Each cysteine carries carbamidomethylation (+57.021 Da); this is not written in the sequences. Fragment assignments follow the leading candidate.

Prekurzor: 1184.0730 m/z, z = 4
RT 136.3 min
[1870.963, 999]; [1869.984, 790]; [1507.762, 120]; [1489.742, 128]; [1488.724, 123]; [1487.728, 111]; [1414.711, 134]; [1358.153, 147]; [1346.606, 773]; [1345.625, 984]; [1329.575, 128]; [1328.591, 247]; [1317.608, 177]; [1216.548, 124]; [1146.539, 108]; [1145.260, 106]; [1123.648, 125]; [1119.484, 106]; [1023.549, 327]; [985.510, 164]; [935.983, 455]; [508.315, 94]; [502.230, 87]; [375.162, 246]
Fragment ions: none
Putative peptide: unidentified
Precursor neutral mass: 4732.263 Da

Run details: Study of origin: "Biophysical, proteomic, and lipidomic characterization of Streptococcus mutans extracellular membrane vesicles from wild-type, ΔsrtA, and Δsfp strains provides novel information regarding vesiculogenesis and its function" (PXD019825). The sample under study is from Streptococcus mutans serotype C. The sample: material: cytoplasmic membrane; medium: Terleckyj defined medium; genotype: wild type. Proteins were digested with trypsin. Acquisition was done on Q Exactive HF.